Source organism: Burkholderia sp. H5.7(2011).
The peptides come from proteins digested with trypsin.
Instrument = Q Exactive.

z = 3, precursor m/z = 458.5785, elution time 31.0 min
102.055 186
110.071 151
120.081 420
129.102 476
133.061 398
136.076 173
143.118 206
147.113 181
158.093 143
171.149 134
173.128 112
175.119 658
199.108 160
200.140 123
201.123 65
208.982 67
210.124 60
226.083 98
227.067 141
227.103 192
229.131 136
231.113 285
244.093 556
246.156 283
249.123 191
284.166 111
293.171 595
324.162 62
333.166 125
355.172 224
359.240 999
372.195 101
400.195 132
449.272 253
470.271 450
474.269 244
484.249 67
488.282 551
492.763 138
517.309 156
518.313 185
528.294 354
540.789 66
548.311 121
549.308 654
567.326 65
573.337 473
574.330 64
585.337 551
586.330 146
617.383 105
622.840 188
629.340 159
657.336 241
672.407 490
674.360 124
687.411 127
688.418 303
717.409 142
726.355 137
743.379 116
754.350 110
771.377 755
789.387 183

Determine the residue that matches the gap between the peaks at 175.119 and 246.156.
It works out to 71.037, which fits alanine (A) (residue mass 71.037).

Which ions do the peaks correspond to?
y1: 175.119
y2: 246.156
y3: 359.240
y4: 488.282
y5: 585.337
y5²⁺: 293.171
y8²⁺: 492.763
y9²⁺: 549.308
y10²⁺: 622.840
b6: 789.387
y1-NH3: 158.093
y2-NH3: 229.131
y4-H2O: 470.271
y5-H2O: 567.326
y5-H2O²⁺: 284.166
y8-NH3²⁺: 484.249
y9-NH3²⁺: 540.789
b3-H2O: 372.195
b4-H2O: 528.294
b5-H2O: 657.336
b6-H2O: 771.377
a1: 102.055
a2: 249.123
int. PE-CO: 199.108
int. EN-H2O: 226.083
int. PE: 227.103
int. EN: 244.093
int. REN: 400.195
immonium F: 120.081

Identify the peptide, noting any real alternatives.
EFLRENPEIAR
Confidence: 0.99

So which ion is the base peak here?
You are looking at y3 at m/z 359.240, which corresponds to the last 3 residues (IAR), charge 1+.